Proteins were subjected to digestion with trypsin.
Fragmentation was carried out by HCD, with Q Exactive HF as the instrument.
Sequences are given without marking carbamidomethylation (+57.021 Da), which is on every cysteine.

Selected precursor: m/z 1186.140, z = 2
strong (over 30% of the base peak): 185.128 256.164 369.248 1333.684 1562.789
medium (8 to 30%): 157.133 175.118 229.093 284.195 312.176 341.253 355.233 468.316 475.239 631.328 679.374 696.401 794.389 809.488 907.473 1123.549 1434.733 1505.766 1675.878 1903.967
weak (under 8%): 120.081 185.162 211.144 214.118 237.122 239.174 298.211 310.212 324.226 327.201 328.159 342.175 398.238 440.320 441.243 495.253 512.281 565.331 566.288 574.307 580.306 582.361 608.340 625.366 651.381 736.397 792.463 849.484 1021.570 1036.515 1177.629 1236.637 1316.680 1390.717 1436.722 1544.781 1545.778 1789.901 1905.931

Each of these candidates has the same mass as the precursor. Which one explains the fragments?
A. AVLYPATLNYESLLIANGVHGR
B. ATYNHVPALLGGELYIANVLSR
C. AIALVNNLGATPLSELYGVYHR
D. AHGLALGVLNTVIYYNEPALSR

Option: C; peptide: AIALVNNLGATPLSELYGVYHR.

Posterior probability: 99%
Matched peaks: 157.133 [a2]; 175.118 [y1]; 185.128 [b2]; 211.144 [int(PL)]; 214.118 [int(VN)]; 229.093 [int(NN)]; 256.164 [b3]; 284.195 [int(ALV)]; 298.211 [int(IAL)]; 312.176 [y2]; 327.201 [int(LVN)]; 328.159 [int(VNN)]; 341.253 [a4]; 342.175 [int(NNL)]; 369.248 [b4]; 398.238 [int(ALVN)]; 440.320 [a5]; 441.243 [int(LVNN)]; 468.316 [b5]; 475.239 [y3]; 565.331 [b6-NH3]; 574.307 [y4]; 582.361 [b6]; 631.328 [y5]; 679.374 [b7-NH3]; 696.401 [b7]; 792.463 [b8-NH3]; 794.389 [y6]; 809.488 [b8]; 849.484 [b9-NH3]; 907.473 [y7]; 1021.570 [b11-NH3]; 1036.515 [y8]; 1123.549 [y9]; 1177.629 [p-NH3 2+]; 1236.637 [y10]; 1333.684 [y11]; 1434.733 [y12]; 1505.766 [y13]; 1544.781 [y14-H2O]; 1545.778 [y14-H2O 13C]; 1562.789 [y14]; 1675.878 [y15]; 1789.901 [y16]; 1903.967 [y17]